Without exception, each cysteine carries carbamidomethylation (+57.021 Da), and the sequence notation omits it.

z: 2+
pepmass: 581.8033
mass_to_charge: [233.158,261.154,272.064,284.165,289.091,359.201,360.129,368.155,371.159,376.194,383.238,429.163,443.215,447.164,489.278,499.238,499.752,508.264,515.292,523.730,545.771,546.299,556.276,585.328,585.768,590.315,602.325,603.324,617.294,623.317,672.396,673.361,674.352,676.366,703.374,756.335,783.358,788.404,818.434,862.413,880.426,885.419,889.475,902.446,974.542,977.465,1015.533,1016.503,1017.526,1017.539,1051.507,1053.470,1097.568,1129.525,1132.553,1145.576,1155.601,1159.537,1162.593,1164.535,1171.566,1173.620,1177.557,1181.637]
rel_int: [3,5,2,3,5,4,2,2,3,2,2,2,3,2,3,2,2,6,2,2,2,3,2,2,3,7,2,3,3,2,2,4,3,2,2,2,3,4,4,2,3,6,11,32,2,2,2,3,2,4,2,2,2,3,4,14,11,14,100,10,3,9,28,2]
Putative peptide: FLNNQYVHK (prob. 0.99)
Mods: none; Elemental formula: C54H79N15O14; Precursor mass error: -0.9 ppm; Share of listed intensity explained: 47%; Cleavages seen: 8 of 8; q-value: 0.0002; Source protein: Centrosomal protein of 135 kDa (Cep135, Q6P5D4); Protein positions: 119-127; Order not fixed by the main ion series: none
Fragment assignments:
m/z 261.154: b(2)
m/z 284.165: y(2)
m/z 383.238: y(3)
m/z 443.215: y(7)-NH3^2
m/z 499.752: b(8)-H2O^2
m/z 508.264: y(8)^2
m/z 546.299: y(4)
m/z 617.294: b(5)
m/z 674.352: y(5)
m/z 788.404: y(6)
m/z 862.413: b(7)-NH3
m/z 885.419: y(7)-NH3
m/z 902.446: y(7)
m/z 1015.533: y(8)
m/z 1016.503: b(8)
m/z 1162.593: prec

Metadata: The sample under study is from Mus musculus. Cleavage enzyme: trypsin. Run on timsTOF Pro 2. Fragments with a clear isotope pattern were recalculated as singly charged ions.